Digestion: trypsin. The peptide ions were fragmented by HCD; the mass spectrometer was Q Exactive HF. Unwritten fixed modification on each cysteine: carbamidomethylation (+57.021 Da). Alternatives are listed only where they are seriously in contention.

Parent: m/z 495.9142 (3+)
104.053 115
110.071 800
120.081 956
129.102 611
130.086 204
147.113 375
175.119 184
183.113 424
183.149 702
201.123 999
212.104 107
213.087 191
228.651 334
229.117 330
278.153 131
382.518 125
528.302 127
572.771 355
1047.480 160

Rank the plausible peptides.
* EVLPDMCLHLMK (near certain, 99%)

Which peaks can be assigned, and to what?
imm M (104.05) | imm H (110.07) | y1-H2O (129.10) | y1-NH3 (130.09) | y1 (147.11) | a2 (201.12) | int. PD (213.09) | b2 (229.12) | y2 (278.15) | y4 (528.30) | y9²⁺ (572.77) | y8 (1047.48)

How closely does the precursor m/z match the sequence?
With a calculated m/z of 495.9136, the error comes to +1.2 ppm.